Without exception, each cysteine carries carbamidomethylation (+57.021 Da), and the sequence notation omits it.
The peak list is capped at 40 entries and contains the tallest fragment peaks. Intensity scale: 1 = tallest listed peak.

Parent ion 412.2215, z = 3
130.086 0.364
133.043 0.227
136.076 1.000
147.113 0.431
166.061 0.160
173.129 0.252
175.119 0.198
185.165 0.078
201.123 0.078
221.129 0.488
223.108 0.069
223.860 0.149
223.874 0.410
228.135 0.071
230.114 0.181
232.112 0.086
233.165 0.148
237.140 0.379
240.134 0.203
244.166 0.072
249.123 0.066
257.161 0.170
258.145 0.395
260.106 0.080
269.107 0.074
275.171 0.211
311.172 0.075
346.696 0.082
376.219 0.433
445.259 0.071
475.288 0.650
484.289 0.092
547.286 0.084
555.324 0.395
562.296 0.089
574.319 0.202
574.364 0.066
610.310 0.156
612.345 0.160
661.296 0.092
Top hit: GKDSICVVTQK
Chance of being right: 0.99
Theoretical neutral mass: 1233.6387 Da | Cleavages seen: 5 of 10 | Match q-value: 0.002 | Neutral mass: 1233.643 Da | Order not fixed by the main ion series: G1-C6
Assigned peaks: 130.086 y_1-NH3, 133.043 imm. C(cam), 147.113 y_1, 257.161 y_2-H2O, 258.145 y_2-NH3, 275.171 y_2, 376.219 y_3, 475.288 y_4, 661.296 b_6

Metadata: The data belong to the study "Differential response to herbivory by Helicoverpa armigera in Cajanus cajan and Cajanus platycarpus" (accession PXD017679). The specimen is from Cajanus cajan. Recorded for this sample: material: leaf. The proteins were cleaved with trypsin. What were the spectra measured on? Q Exactive HF.